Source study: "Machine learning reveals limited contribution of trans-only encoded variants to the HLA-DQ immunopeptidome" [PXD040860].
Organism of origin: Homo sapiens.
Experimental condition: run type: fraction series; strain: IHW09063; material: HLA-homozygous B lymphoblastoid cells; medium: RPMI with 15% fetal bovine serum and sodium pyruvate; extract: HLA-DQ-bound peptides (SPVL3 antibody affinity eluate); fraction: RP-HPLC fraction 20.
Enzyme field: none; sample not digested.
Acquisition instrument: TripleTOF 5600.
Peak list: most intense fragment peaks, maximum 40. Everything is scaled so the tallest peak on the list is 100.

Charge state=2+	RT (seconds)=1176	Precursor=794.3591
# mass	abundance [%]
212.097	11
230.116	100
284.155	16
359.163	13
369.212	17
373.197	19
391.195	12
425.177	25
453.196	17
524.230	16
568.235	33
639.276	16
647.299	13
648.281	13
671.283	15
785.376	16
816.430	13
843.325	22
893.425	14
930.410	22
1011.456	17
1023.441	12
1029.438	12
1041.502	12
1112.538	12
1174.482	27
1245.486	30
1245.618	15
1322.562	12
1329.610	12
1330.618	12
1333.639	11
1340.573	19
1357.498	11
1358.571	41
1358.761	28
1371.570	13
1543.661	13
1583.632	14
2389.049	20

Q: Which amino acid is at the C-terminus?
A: It is asparagine (N).

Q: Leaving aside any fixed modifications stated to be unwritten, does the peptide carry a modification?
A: No, none.

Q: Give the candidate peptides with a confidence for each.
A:
1. APPEEDCTSVTDLPN - 0.99

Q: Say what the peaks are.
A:
- y2, 230.12
- internal-PPEE, 453.20
- b5, 524.23
- internal-PPEED, 568.24
- b6, 639.28
- prec-H2O^2, 785.38
- b8, 843.33
- b10-H2O, 1011.46
- b10, 1029.44
- b12, 1245.49
- y12, 1322.56
- b13-H2O, 1340.57
- b13, 1358.57

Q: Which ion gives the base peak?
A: The m/z 230.116 peak is y2, meaning the last 2 residues (PN), charge 1+.